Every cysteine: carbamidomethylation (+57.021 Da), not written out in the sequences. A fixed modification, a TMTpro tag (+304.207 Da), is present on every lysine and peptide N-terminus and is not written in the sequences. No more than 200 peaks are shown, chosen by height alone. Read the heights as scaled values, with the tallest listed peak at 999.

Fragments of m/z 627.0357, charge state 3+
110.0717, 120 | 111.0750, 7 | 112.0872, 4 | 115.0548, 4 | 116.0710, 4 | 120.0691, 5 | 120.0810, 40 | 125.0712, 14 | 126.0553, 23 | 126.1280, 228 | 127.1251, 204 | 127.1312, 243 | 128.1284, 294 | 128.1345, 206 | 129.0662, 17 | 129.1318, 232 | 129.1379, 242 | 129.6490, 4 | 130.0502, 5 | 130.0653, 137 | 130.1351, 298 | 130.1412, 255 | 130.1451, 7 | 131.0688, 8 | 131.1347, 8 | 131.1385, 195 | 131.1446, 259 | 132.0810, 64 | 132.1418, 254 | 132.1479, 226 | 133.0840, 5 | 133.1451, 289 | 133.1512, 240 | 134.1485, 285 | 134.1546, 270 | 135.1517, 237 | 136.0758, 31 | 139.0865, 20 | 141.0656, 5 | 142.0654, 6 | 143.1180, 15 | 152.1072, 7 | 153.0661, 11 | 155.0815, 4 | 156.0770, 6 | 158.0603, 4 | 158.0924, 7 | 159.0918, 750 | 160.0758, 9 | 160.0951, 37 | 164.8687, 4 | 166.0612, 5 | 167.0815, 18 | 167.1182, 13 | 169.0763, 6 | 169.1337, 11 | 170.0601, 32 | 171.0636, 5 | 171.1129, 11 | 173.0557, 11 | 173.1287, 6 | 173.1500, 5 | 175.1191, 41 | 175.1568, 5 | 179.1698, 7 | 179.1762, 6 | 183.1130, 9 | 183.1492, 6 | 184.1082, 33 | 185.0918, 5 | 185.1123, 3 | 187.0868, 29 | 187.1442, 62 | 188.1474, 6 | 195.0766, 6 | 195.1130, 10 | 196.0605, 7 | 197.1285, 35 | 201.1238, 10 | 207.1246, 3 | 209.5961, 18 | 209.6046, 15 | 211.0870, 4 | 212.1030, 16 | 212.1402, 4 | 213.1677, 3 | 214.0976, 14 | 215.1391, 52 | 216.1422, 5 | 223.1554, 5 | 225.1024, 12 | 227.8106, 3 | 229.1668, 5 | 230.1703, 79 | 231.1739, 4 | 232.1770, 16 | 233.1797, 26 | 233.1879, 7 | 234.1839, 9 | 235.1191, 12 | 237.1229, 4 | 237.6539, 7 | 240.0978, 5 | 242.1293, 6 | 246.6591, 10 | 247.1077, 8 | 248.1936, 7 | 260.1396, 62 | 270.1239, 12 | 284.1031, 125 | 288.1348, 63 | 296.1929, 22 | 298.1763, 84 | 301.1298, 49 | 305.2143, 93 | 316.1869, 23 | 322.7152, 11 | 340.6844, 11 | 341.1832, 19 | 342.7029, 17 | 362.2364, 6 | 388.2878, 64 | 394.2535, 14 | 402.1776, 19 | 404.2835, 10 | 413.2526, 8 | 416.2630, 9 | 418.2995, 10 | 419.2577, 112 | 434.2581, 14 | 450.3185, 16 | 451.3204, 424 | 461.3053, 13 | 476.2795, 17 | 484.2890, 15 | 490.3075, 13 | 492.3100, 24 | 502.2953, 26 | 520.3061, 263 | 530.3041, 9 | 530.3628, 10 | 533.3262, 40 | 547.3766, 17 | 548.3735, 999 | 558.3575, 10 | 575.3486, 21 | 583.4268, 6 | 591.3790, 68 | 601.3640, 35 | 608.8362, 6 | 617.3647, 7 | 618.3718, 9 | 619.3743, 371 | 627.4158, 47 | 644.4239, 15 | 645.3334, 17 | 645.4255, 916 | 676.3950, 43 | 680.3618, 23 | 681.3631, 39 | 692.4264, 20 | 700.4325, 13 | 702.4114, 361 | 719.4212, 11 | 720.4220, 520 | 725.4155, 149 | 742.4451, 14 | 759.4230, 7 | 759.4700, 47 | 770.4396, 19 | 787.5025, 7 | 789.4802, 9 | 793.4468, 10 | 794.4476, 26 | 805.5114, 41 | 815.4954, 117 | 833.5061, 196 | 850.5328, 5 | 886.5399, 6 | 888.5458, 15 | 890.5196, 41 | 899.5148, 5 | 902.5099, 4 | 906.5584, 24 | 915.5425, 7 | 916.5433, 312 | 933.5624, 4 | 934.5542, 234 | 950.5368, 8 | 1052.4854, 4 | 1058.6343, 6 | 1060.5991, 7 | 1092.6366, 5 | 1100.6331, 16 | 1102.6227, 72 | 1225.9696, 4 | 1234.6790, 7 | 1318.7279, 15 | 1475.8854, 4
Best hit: NTVTLTWNPPK
Certainty: 99%
Next best: nothing close
Modified residues: only the fixed ones | Molecular formula: C74[13C]14H141N17[15N]4O23 | Theoretical neutral mass: 1878.0860 Da | Error: -0.4 ppm | Cleavages seen: 10 of 10 | Taxon: Homo sapiens
Fragment ions:
y1: 451.3204
y2: 548.3735
y3: 645.4255
y4: 759.4700
b1: 419.2577
b2: 520.3061
b3: 619.3743
b4: 720.4220
b5: 833.5061
b6: 934.5542
b8: 1234.6790
y2-H2O: 530.3628
y3-H2O: 627.4158
y4-NH3: 742.4451
b2-H2O: 502.2953
b3-H2O: 601.3640
b4-H2O: 702.4114
b5-H2O: 815.4954
b6-H2O: 916.5433
b7-H2O: 1102.6227
a2: 492.3100
a3: 591.3790
a4: 692.4264
a5: 805.5114
a6: 906.5584
internal PP-CO: 167.1182
internal TV-CO: 173.1287
internal TV-H2O: 183.1130
internal NP-CO: 184.1082
internal TL-CO: 187.1442
internal PP: 195.1130
internal TL-H2O: 197.1285
internal TV: 201.1238
internal NP: 212.1030
internal TL: 215.1391
internal TW-CO: 260.1396
internal TW-H2O: 270.1239
internal TW: 288.1348
internal TLT-H2O: 298.1763
internal WN: 301.1298
internal TLT: 316.1869
internal TWN: 402.1776
imm W: 159.0918
intact tag: 305.2143
tag reporter: 126.1280
tag reporter: 127.1251
tag reporter: 127.1312
tag reporter: 128.1284
tag reporter: 128.1345
tag reporter: 129.1318
tag reporter: 129.1379
tag reporter: 130.1351
tag reporter: 130.1412
tag reporter: 130.1451
tag reporter: 131.1347
tag reporter: 131.1385
tag reporter: 131.1446
tag reporter: 132.1418
tag reporter: 132.1479
tag reporter: 133.1451
tag reporter: 133.1512
tag reporter: 134.1485
tag reporter: 134.1546
tag reporter: 135.1517
imm W iso1: 160.0951
internal NP-CO iso1: 185.1123
internal TL-CO iso1: 188.1474
internal TL iso1: 216.1422

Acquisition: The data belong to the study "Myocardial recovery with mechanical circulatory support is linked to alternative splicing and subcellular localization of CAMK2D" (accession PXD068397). Sample: Homo sapiens. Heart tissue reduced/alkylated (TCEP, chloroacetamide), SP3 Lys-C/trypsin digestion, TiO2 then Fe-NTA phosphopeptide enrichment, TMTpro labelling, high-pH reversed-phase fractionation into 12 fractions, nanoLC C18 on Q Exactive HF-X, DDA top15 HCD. Cleaved with trypsin. MS used: Q Exactive HF-X. Fragment m/z values are singly charged equivalents where a charge could be assigned, and as recorded otherwise.